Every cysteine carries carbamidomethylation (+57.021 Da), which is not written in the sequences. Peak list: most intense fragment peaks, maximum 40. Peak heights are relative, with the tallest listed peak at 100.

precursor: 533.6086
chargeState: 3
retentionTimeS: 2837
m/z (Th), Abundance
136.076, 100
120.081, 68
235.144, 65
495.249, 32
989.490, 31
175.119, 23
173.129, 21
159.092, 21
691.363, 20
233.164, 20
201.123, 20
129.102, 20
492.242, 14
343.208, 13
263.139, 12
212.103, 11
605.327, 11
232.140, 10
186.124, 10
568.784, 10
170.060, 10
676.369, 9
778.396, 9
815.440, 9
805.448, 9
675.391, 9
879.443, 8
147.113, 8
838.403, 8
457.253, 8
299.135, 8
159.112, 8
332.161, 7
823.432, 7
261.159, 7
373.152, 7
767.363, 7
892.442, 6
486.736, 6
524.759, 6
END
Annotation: y1 +R at 175.119 | y3 +PA at 343.208 | y4 +N at 457.253 | y6 +PH at 691.363 | y7 +S at 778.396 | y8 +N at 892.442 | y9 +P at 989.490 | y9 2+ at 495.249 | y10 2+ +F at 568.784 | b2 +YV at 263.139 | y9-NH3 2+ at 486.736 | b3-H2O at 332.161 | a2 at 235.144 | internal-SL-CO at 173.129 | internal-SL at 201.123 | internal-PN at 212.103 | internal-LF-CO at 233.164 | internal-LF at 261.159 | internal-PNS at 299.135 | F immonium at 120.081 | Y immonium at 136.076
Plausible peptides:
#1 YVSLFPNSPHNPAR: secure, 99%
PTMs: none
Formula: C73H107N21O20
Precursor mass error: +2.4 ppm
Explained intensity: 72%
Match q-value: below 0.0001
Protein: Subtilisin-like protease PopC (popC, Q1DFT5)
Location: 220-233
Protein's organism: Myxococcus xanthus
Neutral mass: 1597.804 Da
Order not fixed by the main ion series: Y1-V2, S3-L4, P9-H10, P12-A13

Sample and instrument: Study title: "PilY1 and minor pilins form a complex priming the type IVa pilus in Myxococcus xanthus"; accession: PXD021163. The specimen is from Myxococcus xanthus DK 1622. Recorded for this sample: strain: DK1622 derivative. Cleavage enzyme: trypsin. Recorded on Q Exactive.